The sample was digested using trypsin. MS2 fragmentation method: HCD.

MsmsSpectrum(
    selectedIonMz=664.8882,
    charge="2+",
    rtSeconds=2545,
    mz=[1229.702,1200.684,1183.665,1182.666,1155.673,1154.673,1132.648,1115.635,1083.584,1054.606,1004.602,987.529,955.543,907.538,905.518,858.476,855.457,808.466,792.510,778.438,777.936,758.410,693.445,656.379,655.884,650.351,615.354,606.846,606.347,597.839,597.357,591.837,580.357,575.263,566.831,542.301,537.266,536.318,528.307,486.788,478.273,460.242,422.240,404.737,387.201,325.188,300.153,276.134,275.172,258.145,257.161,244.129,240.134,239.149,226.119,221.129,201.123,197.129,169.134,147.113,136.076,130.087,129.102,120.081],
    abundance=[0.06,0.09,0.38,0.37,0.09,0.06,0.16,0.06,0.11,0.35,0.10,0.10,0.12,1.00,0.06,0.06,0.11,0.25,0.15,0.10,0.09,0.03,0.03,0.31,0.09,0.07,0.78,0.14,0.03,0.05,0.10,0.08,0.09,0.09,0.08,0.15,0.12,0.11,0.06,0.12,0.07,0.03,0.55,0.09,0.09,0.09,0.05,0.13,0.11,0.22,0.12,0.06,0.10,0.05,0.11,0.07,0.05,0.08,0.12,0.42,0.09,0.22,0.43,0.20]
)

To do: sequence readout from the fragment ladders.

For the precursor at m/z 664.8882 in charge state 2+, the neutral mass is 1327.762 Da.

The y ladder begins at 19.018 (water plus a proton) and is read from the C-terminus:
y1 147.113: +128.095 = K
y2 275.172: +128.059 = Q
y3 422.240: +147.068 = F
y4 537.266: +115.026 = D
y5 650.351: +113.085 = L/I
y7 905.518: +255.167 = maybe R + V; order not shown
y9 1132.648: +227.130 = maybe A + R, or L/I + N, or Q + V; order not shown
y10 1229.702: +97.054 = P
Last y -> MH+ (whole peptide): 99.07 = V

Here is the b series, read from the N-terminus and starting from a proton (1.007):
b2 197.129: +196.122 = maybe P + V; order not shown
b3 325.188: +128.059 = Q
b5 580.357: +255.169 = maybe R + V; order not shown
b7 792.510: +212.153 = maybe L/I + V; order not shown
b8 907.538: +115.028 = D
b9 1054.606: +147.068 = F
b10 1182.666: +128.060 = Q
Between the last b ion and the whole peptide (MH+ - H2O): 128.09 = K

From b 325.188, y 905.518 and the neutral mass: 99.07 = V
From b 580.357, y 905.518 and the neutral mass: 156.10 = R
From b 580.357, y 650.351 and the neutral mass: 99.07 = V

Matched peptide: VPQVRVLDFQK. Calculated mass: 1327.761 Da. Note that the steps do not separate L from I.

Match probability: 0.99
Explained peaks: 120.08: Imm-F, 129.10: y1-H2O+, 130.09: y1-NH3+, 147.11: y1+, 169.13: a2+, 197.13: b2+, 226.12: int(PQ), 257.16: y2-H2O+, 258.15: y2-NH3+, 275.17: y2+, 276.13: int(FQ), 325.19: b3+, 422.24: y3+, 537.27: y4+, 566.83: y9++, 580.36: b5+, 591.84: b10++, 606.35: y10-H2O++, 606.85: y10-NH3++, 615.35: y10++, 650.35: y5+, 655.88: p-H2O++, 656.38: p-NH3++, 693.45: int(PQVRVL), 792.51: b7+, 905.52: y7+, 907.54: b8+, 1054.61: b9+, 1132.65: y9+, 1154.67: a10+, 1155.67: a10+ M+1, 1182.67: b10+, 1183.67: b10+ M+1, 1229.70: y10+